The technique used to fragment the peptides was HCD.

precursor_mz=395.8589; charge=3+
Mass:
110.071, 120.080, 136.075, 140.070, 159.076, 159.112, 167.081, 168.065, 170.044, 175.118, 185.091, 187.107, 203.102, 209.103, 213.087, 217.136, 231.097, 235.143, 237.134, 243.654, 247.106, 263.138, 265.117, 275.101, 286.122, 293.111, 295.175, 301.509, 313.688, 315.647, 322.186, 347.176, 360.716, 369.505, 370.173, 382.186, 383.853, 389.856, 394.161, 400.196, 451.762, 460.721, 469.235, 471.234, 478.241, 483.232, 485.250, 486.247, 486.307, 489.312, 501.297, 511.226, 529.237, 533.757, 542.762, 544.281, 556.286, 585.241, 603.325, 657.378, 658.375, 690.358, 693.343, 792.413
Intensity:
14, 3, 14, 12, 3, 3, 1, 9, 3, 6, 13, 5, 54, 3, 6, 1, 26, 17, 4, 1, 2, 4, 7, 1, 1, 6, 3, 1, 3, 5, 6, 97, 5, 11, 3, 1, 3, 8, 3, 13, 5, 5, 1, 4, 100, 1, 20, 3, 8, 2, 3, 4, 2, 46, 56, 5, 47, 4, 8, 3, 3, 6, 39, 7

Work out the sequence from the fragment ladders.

The precursor m/z of 395.8589 at charge 3+ translates to a neutral mass of 1184.555 Da.

y ions read from the C-terminal end; the starting point is water plus a proton (19.018):
y1 175.118: +156.100 = R
y2 322.186: +147.068 = F
y3 485.250: +163.064 = Y
y4 556.286: +71.036 = A
y5 693.343: +137.057 = H
y6 792.413: +99.070 = V
What is left from the last y ion to MH+: 393.15 = a gap (residues unknown)

b ladder as read from the N-terminus, with a proton (1.007) as the base:
b2 231.097: +230.090 = possibly E + T, or M + V
b3 394.161: +163.064 = Y

The steps fix <230.090>YVHAYFR, where a mass stands for residues that they leave open.

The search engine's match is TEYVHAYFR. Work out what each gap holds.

TE accounts for the 230.090 gap (calc. 230.090).
Its calculated mass is 1184.561 Da, and the precursor gives 1184.555.

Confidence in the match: secure
Assignments:
mz,ion
110.07,Imm-H
120.08,Imm-F
136.08,Imm-Y
175.12,y(1)+
203.10,a(2)+
209.10,int(HA)
213.09,b(2)-H2O+
231.10,b(2)+
235.14,int(YV-CO)
237.13,int(VH)
263.14,int(YV)
265.12,int(EY-CO)
275.10,int(EY-H2O)
293.11,int(EY)
315.65,b(5)++
322.19,y(2)+
347.18,y(5)++
389.86,prec-H2O+++
394.16,b(3)+
400.20,int(YVH)
471.23,int(YVHA)
478.24,y(7)++
485.25,y(3)+
529.24,int(EYVH)
533.76,y(8)-H2O++
542.76,y(8)++
556.29,y(4)+
693.34,y(5)+
792.41,y(6)+